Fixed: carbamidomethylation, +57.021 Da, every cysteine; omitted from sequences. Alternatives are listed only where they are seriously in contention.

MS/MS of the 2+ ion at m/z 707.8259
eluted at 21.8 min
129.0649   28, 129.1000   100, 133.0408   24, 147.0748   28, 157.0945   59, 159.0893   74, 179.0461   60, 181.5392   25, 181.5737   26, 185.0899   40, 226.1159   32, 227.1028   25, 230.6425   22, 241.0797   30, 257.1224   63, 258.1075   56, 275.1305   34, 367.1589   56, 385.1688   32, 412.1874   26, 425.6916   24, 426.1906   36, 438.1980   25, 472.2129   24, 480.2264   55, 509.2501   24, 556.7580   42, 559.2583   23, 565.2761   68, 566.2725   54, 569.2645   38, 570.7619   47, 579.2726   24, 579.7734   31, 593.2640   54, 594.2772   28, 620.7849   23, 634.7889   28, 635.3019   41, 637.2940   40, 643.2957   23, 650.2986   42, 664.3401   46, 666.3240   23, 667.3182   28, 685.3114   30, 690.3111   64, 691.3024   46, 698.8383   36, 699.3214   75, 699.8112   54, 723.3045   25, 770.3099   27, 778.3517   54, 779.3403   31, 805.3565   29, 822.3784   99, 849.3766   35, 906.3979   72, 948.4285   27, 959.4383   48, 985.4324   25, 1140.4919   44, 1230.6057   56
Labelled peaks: 147.0748 [y1 +Q], 275.1305 [y2 +Q], 412.1874 [y3 +H], 509.2501 [y4 +P], 566.2725 [y5 +G], 637.2940 [y6 +A], 822.3784 [y8 +GQ], 959.4383 [y9 +H], 480.2264 [y9++], 559.2583 [y11++ +SA], 385.1688 [b4], 593.2640 [b6 +AH], 650.2986 [b7 +G], 778.3517 [b8 +Q], 849.3766 [b9 +A], 906.3979 [b10 +G], 1140.4919 [b12 +PH], 570.7619 [b12++], 634.7889 [b13++ +Q], 129.0649 [y1-H2O], 257.1224 [y2-H2O], 258.1075 [y2-NH3], 805.3565 [y8-NH3], 643.2957 [y13-H2O++], 367.1589 [b4-H2O], 438.1980 [b5-H2O], 985.4324 [b11-H2O], 699.3214 [parent-NH3++], 226.1159 [internal AGP]
First choice: (-17.03)-QSVSAHGQAGPHQQ
Assignment confidence: 99%
Modified residues: cyclisation to pyroglutamate on the N-terminus; Elemental formula: C58H87N21O21; Calculated mass: 1413.6385 Da; Explained intensity: 48%; Bonds covered: 11 of 13; Protein: Filaggrin (FLG, P20930); Taxon: Homo sapiens

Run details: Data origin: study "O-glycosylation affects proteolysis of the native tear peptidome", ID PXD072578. The sample was taken from Homo sapiens. Conditions of this sample: material: tear fluid; extract: endogenous peptides (10 kDa filtrate). The analysis was done without digesting the sample with a protease. Instrument and fragmentation method: Orbitrap Eclipse, HCD.